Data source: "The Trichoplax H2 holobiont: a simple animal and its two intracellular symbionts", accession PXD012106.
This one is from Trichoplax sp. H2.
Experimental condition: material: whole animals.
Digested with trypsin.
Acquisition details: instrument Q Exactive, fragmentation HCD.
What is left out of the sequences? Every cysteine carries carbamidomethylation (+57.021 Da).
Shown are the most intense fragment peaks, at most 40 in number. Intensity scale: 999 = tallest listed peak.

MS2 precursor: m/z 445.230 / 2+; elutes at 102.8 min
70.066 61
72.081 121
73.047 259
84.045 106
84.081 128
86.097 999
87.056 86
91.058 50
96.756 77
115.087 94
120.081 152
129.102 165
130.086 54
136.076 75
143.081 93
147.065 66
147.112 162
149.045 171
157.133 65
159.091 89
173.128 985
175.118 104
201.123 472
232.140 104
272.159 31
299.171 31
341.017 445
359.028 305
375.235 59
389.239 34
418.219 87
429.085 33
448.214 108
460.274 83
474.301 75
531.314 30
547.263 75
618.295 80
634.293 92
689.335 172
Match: SLAAEWGR (almost certain)
Formula: C39H60N12O12; Calculated mass: 888.4454 Da; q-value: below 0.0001; Source protein: 2,4-dienoyl-CoA reductase (TRIADDRAFT_63390, B3S7E9); Residues: 168-175; Precursor neutral mass: 888.445 Da
Assignments: y(1) +R 175.118; y(2) +G 232.140; y(3) +W 418.219; y(4) +E 547.263; y(5) +A 618.295; y(6) +A 689.335; b(2) +SL 201.123; b(3) +A 272.159; a(2) 173.128; int AA-CO 115.087; int AA 143.081; Imm-E-H2O 84.045; Imm-L/I 86.097; Imm-W 159.091